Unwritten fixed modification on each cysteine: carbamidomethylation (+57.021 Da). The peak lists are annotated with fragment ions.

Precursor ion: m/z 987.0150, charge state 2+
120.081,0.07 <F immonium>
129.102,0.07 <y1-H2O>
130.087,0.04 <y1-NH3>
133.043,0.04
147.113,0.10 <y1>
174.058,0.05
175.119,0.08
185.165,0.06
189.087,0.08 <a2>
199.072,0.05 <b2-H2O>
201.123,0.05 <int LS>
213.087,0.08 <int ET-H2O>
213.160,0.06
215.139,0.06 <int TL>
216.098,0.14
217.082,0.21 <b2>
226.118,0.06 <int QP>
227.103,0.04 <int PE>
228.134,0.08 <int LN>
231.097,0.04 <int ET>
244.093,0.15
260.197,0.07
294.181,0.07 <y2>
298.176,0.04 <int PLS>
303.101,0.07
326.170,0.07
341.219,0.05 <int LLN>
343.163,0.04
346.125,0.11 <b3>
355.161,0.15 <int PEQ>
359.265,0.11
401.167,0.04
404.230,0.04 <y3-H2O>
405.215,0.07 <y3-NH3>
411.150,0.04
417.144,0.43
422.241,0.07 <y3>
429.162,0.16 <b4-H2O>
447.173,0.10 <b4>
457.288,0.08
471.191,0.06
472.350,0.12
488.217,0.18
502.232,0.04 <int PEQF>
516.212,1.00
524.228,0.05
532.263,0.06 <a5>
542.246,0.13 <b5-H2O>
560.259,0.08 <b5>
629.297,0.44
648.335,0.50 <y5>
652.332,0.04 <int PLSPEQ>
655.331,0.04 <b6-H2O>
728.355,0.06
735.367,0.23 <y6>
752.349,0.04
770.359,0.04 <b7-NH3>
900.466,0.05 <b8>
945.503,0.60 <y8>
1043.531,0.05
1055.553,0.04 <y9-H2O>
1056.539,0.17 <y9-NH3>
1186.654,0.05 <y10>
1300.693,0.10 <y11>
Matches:
* SEETLLNLQPLSPEQFK | almost certain
Modifications: none
Elemental formula: C88H141N21O30
Error: +0.1 ppm
Bonds covered: 13 of 16
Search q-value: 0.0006
Neutral mass: 1972.015 Da
Order taken from the database: S1-E2, P10-L11, P13-E14

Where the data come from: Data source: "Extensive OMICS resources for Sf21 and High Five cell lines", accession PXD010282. Species in the dataset: Spodoptera frugiperda and Trichoplusia ni. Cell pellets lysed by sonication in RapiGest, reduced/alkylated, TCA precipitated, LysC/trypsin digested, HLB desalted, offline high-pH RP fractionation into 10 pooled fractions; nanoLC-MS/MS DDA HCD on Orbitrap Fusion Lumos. Recorded for this sample: strain: Sf21; material: cells; extract: tryptic peptides, high pH reversed-phase prefractionated; method: MaxQuant Andromeda peak list, HCD FTMS. The enzyme used for digestion was trypsin. Fragment peaks have been charge-reduced to 1+ wherever their charge could be determined.